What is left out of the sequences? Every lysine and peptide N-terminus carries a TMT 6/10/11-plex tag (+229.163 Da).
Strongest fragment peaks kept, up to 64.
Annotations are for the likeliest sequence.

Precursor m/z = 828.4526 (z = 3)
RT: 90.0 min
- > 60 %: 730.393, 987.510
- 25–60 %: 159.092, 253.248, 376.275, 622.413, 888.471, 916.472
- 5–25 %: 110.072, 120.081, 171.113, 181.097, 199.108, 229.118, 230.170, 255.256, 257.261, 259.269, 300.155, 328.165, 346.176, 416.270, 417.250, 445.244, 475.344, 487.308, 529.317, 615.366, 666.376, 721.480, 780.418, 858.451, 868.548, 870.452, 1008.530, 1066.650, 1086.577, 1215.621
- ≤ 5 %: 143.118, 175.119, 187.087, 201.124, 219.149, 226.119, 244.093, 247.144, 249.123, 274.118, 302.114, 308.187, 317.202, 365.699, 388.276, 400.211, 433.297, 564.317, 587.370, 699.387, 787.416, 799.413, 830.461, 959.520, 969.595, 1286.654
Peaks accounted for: 376.275 -> y1+ +K; 475.344 -> y2+ +V; 622.413 -> y3+ +F; 721.480 -> y4+ +V; 868.548 -> y5+ +F; 969.595 -> y6+ +T; 1066.650 -> y7+ +P; 699.387 -> y10++ +EAM; 317.202 -> b1+ +S; 416.270 -> b2+ +V; 487.308 -> b3+ +A; 615.366 -> b4+ +Q; 730.393 -> b5+ +D; 916.472 -> b6+ +W; 987.510 -> b7+ +A; 1086.577 -> b8+ +V; 1215.621 -> b9+ +E; 1286.654 -> b10+ +A; 388.276 -> a2+; 587.370 -> a4+; 888.471 -> a6+; 959.520 -> a7+; 143.118 -> internal VA-CO; 171.113 -> internal VA; 181.097 -> internal PT-H2O; 199.108 -> internal PT; 201.124 -> internal VE-CO; 219.149 -> internal FV-CO; 229.118 -> internal VE; 244.093 -> internal QD; 247.144 -> internal FV; 249.123 -> internal TF; 274.118 -> internal DW-CO; 300.155 -> internal AVE; 302.114 -> internal DW; 328.165 -> internal PTF-H2O; 346.176 -> internal PTF; 445.244 -> internal PTFV; 120.081 -> immonium F; 159.092 -> immonium W; 230.170 -> intact tag
Proposed peptide: SVAQDWAVEAMPTFVFVK
Conf.: 99%
Mods: only the fixed ones | Explained intensity: 77% | Source protein: Thioredoxin h (trxh, Q9AR82) | Neutral mass: 2482.336 Da | Order taken from the database: none

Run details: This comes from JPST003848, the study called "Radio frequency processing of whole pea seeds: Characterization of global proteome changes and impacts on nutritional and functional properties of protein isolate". Sample origin: Lathyrus oleraceus subsp. oleraceus. Cleaved with trypsin. The instrument in this experiment was Q Exactive.